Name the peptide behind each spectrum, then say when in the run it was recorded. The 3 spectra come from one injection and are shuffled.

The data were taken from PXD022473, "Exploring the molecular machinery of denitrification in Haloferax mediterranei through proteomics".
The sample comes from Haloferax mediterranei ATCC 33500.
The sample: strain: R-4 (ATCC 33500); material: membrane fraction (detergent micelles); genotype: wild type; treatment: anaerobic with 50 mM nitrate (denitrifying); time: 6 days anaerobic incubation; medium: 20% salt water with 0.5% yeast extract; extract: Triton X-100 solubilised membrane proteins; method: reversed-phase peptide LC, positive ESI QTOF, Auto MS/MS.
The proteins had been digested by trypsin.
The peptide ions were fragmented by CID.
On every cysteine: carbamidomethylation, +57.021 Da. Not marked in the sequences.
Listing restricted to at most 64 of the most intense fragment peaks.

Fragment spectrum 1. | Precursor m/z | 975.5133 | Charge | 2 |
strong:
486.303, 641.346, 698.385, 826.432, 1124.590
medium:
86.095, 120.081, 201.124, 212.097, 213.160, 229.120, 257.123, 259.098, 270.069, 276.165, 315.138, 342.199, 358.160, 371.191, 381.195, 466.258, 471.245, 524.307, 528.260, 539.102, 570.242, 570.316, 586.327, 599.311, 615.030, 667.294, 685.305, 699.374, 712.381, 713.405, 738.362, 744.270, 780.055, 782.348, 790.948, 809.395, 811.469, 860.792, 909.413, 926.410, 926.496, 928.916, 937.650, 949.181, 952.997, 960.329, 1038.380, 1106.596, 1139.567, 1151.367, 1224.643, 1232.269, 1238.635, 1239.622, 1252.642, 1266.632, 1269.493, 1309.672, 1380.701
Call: IVEQ[+0.9840]VAANPTDIPDPITR
Conf.: confident, 99%
Peaks accounted for: 276.165 = y_2, 486.303 = y_4, 698.385 = y_6, 811.469 = y_7, 926.496 = y_8, 1124.590 = y_10, 1238.635 = y_11, 1309.672 = y_12, 1380.701 = y_13, 213.160 = b_2, 342.199 = b_3, 471.245 = b_4, 570.316 = b_5, 641.346 = b_6, 712.381 = b_7, 826.432 = b_8, 1139.567 = b_11, 1252.642 = b_12, 1106.596 = y_10-18, 809.395 = b_8-17, 1224.643 = a_12, 201.124 = VE-28 internal, 229.120 = VE internal, 257.123 = AAN internal, 358.160 = VEQ[+0.9840] internal, 371.191 = Q[+0.9840]VAA internal, 86.095 = imm L/I
Elution time: 71.2 minutes

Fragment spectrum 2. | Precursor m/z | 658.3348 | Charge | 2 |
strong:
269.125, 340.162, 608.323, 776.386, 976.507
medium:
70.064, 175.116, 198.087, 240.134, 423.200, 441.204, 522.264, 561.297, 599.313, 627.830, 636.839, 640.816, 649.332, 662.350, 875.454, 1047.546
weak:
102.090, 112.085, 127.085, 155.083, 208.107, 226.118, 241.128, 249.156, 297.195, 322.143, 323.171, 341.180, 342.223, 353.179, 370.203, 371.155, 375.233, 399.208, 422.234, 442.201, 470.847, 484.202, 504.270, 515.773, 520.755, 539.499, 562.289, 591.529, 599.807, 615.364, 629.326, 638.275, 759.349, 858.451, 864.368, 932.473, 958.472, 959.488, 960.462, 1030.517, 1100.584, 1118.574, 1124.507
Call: [+43.0058]-GPAATVNTGETVR
Conf.: fairly confident, 90%
Peaks accounted for: 175.116 = y_1, 375.233 = y_3, 504.270 = y_4, 561.297 = y_5, 662.350 = y_6, 776.386 = y_7, 875.454 = y_8, 976.507 = y_9, 1047.546 = y_10, 1118.574 = y_11, 608.323 = y_12^2, 198.087 = b_2, 269.125 = b_3, 340.162 = b_4, 441.204 = b_5, 759.349 = y_7-17, 959.488 = y_9-17, 1030.517 = y_10-17, 1100.584 = y_11-18, 599.313 = y_12-18^2, 599.807 = y_12-17^2, 423.200 = b_5-18, 522.264 = b_6-18, 1124.507 = b_12-17, 241.128 = a_3, 649.332 = precursor-18^2, 240.134 = PAA internal, 341.180 = PAAT internal, 70.064 = imm P, 112.085 = imm R-17
Elution time: 37.4 minutes

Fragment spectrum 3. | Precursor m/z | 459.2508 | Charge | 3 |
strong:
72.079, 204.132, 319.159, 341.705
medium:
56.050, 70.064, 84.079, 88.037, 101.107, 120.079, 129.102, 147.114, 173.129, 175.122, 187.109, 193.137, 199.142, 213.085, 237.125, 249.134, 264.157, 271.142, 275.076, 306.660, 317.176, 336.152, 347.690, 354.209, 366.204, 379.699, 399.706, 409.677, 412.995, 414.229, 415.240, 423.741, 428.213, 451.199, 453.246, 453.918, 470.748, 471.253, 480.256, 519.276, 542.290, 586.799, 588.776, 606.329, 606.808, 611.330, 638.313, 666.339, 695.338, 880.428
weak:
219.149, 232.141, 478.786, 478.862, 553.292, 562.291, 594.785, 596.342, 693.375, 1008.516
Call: NRKPDVFTVN[+0.9840]GK
Conf.: confident, 99%
Peaks accounted for: 147.114 = y_1, 204.132 = y_2, 319.159 = y_3, 519.276 = y_5, 666.339 = y_6, 880.428 = y_8, 553.292 = y_10^2, 611.330 = b_5, 586.799 = b_10^2, 129.102 = y_1-18, 187.109 = y_2-17, 470.748 = b_8-18^2, 606.808 = b_11-17^2, 453.246 = precursor-18^3, 70.064 = imm P, 72.079 = imm V, 84.079 = imm K-17, 88.037 = imm D, 101.107 = imm K, 120.079 = imm F
Elution time: 29.0 minutes